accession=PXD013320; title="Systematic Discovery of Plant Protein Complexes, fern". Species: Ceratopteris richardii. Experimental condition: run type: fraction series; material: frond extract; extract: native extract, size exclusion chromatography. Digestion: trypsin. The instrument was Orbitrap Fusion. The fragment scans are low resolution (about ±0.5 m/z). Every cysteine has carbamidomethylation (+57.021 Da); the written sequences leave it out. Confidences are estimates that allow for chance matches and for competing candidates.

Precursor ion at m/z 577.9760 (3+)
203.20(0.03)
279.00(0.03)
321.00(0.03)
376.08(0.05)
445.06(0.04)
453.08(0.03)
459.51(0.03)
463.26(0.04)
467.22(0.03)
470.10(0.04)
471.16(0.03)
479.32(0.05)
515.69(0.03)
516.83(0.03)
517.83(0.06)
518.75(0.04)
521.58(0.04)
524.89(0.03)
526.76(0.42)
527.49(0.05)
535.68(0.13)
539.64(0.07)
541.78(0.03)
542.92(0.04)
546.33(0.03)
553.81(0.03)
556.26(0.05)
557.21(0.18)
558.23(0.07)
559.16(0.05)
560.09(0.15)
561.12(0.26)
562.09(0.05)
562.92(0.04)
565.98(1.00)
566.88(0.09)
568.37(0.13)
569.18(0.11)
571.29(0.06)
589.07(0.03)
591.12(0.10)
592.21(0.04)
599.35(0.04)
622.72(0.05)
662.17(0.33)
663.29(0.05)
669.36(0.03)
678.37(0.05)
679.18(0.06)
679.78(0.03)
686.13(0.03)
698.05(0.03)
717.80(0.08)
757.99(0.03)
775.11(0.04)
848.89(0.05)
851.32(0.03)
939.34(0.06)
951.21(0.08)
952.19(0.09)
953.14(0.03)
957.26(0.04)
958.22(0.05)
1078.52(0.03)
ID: QDLIESLGTIAQSGTAK
How sure: 99%
PTMs: none
Molecular formula: C73H126N20O28
Calculated mass: 1730.9050 Da
Error: +0.7 ppm
Matched intensity: 24%
Backbone bonds with an ion: 6 of 16
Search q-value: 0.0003
Fragment ions:
mz,ion
376.08,y4
463.26,y5
591.12,y6
662.17,y7
467.22,y10++
599.35,b5
535.68,b10++
669.36,b6-NH3
526.76,b10-H2O++
592.21,y6 iso1
663.29,y7 iso1